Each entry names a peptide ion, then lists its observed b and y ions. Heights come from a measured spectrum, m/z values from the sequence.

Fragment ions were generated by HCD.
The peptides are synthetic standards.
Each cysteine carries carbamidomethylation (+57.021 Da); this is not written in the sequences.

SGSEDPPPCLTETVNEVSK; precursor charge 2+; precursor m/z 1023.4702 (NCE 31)
147.113;417 (y1)
232.093;417 (b3)
234.145;1250 (y2)
333.213;417 (y3)
361.135;278 (b4)
462.256;278 (y4)
476.162;972 (b5)
573.215;695 (b6)
576.299;555 (y5)
670.268;695 (b7)
675.367;139 (y6)
688.840;972 (y12^2)
737.366;3611 (y13^2)
776.415;417 (y7)
785.893;10000 (y14^2)
843.406;278 (y15^2)
905.457;278 (y8)
1006.505;833 (y9)
1119.589;417 (y10)
1279.620;278 (y11)
1376.673;972 (y12)
1473.725;1111 (y13)
1570.778;695 (y14)

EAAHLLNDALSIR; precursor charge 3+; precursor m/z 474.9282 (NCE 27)
175.119;1200 (y1)
188.121;100 (y3^2)
244.663;600 (y4^2)
288.203;900 (y2)
375.235;10000 (y3)
409.183;300 (b4)
432.714;500 (b8^2)
468.233;100 (b9^2)
488.319;9702 (y4)
522.267;600 (b5)
559.356;2100 (y5)
576.330;100 (y10^2)
611.849;200 (y11^2)
635.351;500 (b6)
674.383;1400 (y6)
749.394;200 (b7)
788.426;800 (y7)
864.421;1300 (b8)
935.458;1000 (b9)

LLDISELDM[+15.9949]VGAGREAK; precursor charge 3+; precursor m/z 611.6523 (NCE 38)
147.113;2100 (y1)
218.150;1899 (y2)
227.175;3601 (b2)
342.202;4900 (b3)
467.742;400 (y9^2)
525.256;500 (y10^2)
560.315;2100 (y5)
581.798;1100 (y11^2)
631.352;1600 (y6)
671.361;1300 (b6)
688.374;10000 (y7)
689.835;1200 (y13^2)
787.442;3301 (y8)
803.891;400 (y15^2)
934.477;1600 (y9)
1049.504;1801 (y10)
1162.589;900 (y11)